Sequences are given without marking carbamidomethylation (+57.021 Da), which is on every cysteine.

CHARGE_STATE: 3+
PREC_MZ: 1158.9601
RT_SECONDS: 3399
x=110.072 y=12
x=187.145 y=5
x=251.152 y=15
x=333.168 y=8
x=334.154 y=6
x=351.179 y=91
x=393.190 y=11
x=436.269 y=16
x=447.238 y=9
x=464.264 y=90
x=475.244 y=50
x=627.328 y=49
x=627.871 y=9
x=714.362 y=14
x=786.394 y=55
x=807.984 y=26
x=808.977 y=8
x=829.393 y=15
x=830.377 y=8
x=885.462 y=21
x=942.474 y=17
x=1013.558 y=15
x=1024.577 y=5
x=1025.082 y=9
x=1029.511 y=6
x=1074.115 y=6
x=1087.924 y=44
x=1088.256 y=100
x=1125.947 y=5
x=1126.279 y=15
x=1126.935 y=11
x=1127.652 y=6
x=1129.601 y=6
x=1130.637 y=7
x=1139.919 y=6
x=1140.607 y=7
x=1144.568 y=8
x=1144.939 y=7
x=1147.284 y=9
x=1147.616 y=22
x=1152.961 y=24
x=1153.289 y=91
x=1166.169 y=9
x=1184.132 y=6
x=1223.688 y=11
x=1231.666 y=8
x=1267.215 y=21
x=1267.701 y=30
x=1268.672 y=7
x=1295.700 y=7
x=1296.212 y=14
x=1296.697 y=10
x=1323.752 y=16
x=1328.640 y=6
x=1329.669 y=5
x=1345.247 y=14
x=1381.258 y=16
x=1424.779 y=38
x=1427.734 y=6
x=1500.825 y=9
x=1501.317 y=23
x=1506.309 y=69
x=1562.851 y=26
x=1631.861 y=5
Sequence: VNHLYSDLSDALVIFQLYEKIKVPVDWNR (confidence 0.99)
Mods: none | Precursor error: +6.8 ppm | Bond coverage: 17 of 28 | From protein: Plastin-2 (LCP1, P13796) | Protein positions: 413-441 | Precursor neutral mass: 3473.858 Da
Matched peaks:
y27+++ iso1	1088.256
b3	351.179
precursor-NH3+++	1153.289
b4	464.264
y25++	1506.309
y6	786.394
y3	475.244
b5	627.328
y27+++	1087.924
y24++	1424.779
y26++	1562.851
precursor-H2O+++	1152.961
b26++ iso1	1501.317
y21++	1267.215
y7	885.462
b8	942.474
a4	436.269
y22++	1323.752
y23++	1381.258
y8	1013.558
b7	829.393
internal HL	251.152
b6	714.362
b22++ iso1	1296.212
b23++	1345.247
imm(H)	110.072
y20++	1223.688
b26++	1500.825
y10++	627.871
b4-NH3	447.238
y19++	1166.169
y16++ iso1	1025.082
b3-H2O	333.168
b21++	1231.666
b22++	1295.700
y18++	1130.637
b12	1328.640
b3-NH3	334.154
b9	1029.511
y17++	1074.115
b13	1427.734
y16++	1024.577

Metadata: The sample is from Homo sapiens. The sample was digested using trypsin. Method used for fragmentation: HCD.